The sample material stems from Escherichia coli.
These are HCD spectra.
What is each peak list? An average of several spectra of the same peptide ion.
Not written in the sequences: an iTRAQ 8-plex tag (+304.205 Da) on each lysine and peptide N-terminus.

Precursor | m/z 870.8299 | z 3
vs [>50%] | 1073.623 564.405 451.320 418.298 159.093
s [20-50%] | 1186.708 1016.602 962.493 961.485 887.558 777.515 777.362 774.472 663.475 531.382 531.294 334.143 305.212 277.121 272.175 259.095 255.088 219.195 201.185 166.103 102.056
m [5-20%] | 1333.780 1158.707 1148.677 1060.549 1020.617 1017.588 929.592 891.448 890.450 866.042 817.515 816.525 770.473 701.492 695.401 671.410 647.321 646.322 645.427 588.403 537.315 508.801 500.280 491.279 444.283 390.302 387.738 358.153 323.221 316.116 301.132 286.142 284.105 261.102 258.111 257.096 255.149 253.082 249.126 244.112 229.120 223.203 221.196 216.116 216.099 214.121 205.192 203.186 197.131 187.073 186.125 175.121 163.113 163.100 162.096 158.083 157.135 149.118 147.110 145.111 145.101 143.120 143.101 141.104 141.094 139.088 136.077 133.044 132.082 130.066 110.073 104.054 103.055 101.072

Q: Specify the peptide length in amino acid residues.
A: 18 amino acid residues.

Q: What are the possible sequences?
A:
1. IINELEGIFEGAGWNVIK	99%

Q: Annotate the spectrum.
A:
ion	m/z
Imm-E	102.06
Imm-W	159.09
internal EGA	258.11
cleaved tag	305.21
internal FEG	334.14
internal GWN	358.15
a(1)	390.30
b(1)	418.30
y(1)	451.32
b(2)	531.38
y(2)	564.41
b(3)	645.43
y(3)	663.48
b(4)	774.47
y(4)	777.52
b(5)	887.56
b(6)	1016.60
y(6)	1020.62
b(7)	1073.62
y(8)	1148.68
a(8)	1158.71
b(8)	1186.71
b(9)	1333.78